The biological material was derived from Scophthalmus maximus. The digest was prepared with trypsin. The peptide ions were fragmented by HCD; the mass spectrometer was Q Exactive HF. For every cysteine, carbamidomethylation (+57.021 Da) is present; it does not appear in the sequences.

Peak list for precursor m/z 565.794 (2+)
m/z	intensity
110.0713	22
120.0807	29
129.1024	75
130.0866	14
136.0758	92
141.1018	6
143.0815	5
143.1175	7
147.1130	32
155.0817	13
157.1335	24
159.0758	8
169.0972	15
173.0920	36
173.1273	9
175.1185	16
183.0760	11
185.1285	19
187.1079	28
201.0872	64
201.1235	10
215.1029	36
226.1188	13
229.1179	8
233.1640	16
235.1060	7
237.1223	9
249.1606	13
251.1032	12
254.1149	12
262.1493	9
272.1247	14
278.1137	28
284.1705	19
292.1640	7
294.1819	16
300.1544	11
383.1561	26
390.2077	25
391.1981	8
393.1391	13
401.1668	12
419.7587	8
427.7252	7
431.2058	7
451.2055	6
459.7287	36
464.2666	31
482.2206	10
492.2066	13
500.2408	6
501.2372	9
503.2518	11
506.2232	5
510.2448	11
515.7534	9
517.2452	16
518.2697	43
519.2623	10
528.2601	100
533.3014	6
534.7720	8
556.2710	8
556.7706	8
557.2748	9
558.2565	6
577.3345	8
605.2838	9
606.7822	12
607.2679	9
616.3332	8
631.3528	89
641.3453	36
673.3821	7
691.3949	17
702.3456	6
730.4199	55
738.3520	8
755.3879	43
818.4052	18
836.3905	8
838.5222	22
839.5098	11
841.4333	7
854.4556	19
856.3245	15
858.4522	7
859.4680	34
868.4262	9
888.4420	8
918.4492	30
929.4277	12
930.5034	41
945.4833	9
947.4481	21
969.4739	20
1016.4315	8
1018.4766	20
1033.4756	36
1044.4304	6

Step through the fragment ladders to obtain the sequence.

For precursor m/z 565.794 and charge 2+: neutral mass 1129.573 Da.

Reading the y ions from the C-terminus, with water plus a proton (19.018) as the start:
y1 175.1185: +156.1007 = R
y3 390.2077: +215.0892 = a gap consistent with N + T, or Q + S
y4 518.2697: +128.0620 = Q
y5 631.3528: +113.0831 = L/I
y6 730.4199: +99.0671 = V
y7 859.4680: +129.0481 = E
y8 930.5034: +71.0354 = A
From: last y ion; to: whole peptide (MH+); difference: 200.08 = a gap consistent with A + E

Take a proton (1.007) as the start and read the b series from the N-terminus:
b2 201.0872: +200.0799 = a gap consistent with A + E
b3 272.1247: +71.0375 = A
b4 401.1668: +129.0421 = E
b5 500.2408: +99.0740 = V

These steps get as far as {200.0799}AEVLQ{215.0892}R, leaving the gaps open. L = Leu or Ile.

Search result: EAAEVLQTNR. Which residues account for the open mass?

The gap of 200.0799 is EA, calculated 200.080.
The gap of 215.0892 is TN, calculated 215.091.
Total: 1129.573 Da calculated, 1129.573 Da from the precursor.

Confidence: 99%
Matched peaks:
a2 173.0920
y1 175.1185
b2-H2O 183.0760
b2 201.0872
b3-H2O 254.1149
b3 272.1247
int. AEV 300.1544
b4-H2O 383.1561
y3 390.2077
b4 401.1668
b5-H2O 482.2206
b5 500.2408
y4-NH3 501.2372
y4 518.2697
precursor-NH3 2+ 557.2748
y5 631.3528
y6 730.4199
y7 859.4680
y8 930.5034
Probable second peptide in the scan: VDYNLPM[Oxidation]HK (2+, m/z 566.78): y1 147.1130, b2 215.1029, y2 284.1705, y3 431.2058, b4 492.2066, y4 528.2601, y5 641.3453, b6 702.3456, y6 755.3879, y7 918.4492, y8 1033.4756